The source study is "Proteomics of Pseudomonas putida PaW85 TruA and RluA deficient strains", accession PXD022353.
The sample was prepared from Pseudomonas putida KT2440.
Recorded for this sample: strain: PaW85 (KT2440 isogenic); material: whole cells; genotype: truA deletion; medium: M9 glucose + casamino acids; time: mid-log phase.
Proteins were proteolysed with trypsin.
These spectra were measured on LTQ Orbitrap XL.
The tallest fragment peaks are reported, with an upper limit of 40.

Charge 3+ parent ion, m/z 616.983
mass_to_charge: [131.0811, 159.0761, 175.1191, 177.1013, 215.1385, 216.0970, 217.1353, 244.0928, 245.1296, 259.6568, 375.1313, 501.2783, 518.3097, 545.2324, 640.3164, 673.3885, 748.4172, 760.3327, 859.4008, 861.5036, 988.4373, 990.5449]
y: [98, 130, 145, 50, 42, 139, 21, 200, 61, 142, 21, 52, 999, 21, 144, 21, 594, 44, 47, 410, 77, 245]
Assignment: NEMGLTNVEIMVPFVR
Match probability: 99%
Mods: none | Elemental formula: C81H133N21O24S2 | Calculated mass: 1847.9274 Da | Share of listed intensity explained: 88% | Bonds covered: 9 of 15 | Source protein: Phosphoenolpyruvate synthase (ppsA, Q88L53) | Taxon: Pseudomonas putida | Residues the ladder does not order: N1-E2, G4-L5, T6-N7, M11-V12, P13-V15
Fragment annotation:
175.1191 → y1
518.3097 → y4
259.6568 → y4++
748.4172 → y6
861.5036 → y7
990.5449 → y8
244.0928 → b2
375.1313 → b3
545.2324 → b5
760.3327 → b7
859.4008 → b8
988.4373 → b9
501.2783 → y4-NH3
216.0970 → a2
215.1385 → internal LT
217.1353 → internal IM-CO
245.1296 → internal IM